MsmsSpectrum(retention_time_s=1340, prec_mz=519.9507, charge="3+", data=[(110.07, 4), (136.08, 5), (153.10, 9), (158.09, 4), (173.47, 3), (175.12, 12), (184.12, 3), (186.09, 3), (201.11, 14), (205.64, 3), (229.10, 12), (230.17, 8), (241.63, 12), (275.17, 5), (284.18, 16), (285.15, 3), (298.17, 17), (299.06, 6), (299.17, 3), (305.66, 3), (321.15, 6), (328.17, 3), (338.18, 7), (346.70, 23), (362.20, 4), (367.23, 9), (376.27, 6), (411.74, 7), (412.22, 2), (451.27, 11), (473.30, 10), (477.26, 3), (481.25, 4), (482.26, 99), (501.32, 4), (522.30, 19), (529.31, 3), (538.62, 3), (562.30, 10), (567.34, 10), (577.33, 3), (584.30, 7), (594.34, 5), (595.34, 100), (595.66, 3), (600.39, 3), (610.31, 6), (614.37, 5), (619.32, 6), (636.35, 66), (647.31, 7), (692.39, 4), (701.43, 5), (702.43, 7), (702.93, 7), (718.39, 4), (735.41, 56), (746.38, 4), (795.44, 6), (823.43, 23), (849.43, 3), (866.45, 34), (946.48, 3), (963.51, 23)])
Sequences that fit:
#1 [TMT6plex]-HDLPMVNALYR	firm
Mods: a TMT 6/10/11-plex tag on the N-terminus | Formula: C67[13C]4H113N18[15N]O18S | Bond coverage: 10 of 10 | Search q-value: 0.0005 | Neutral mass: 1556.830 Da
Explained peaks: {"Imm-H": 110.07, "Imm-Y": 136.08, "y1-NH3": 158.09, "y1": 175.12, "b1++": 184.12, "internal NA": 186.09, "internal PM-CO": 201.11, "internal PM": 229.10, "intact tag": 230.17, "b2++": 241.63, "internal VNA": 285.15, "b3++": 298.17, "internal NAL": 299.17, "y2-NH3": 321.15, "internal PMV": 328.17, "y2": 338.18, "b4++": 346.70, "b1": 367.23, "b5++": 412.22, "y3": 451.27, "b2": 482.26, "y4": 522.30, "a3": 567.34, "b3-H2O": 577.33, "b3": 595.34, "y5-NH3": 619.32, "y5": 636.35, "b4": 692.39, "y6-NH3": 718.39, "y6": 735.41, "a5": 795.44, "b5": 823.43, "y7-NH3": 849.43, "y7": 866.45, "y8-NH3": 946.48, "y8": 963.51}

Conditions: In terms of species, the sample is from Thermochaetoides thermophila. Experimental condition: strain: CGMCC 3.17990; material: mycelium; medium: CCM medium; time: 3 days growth; temperature: 30, 50 and 55 °C mixed in one TMT set; fraction: 16. The digesting enzyme was trypsin. Precursors were fragmented using HCD; instrument: Q Exactive Plus.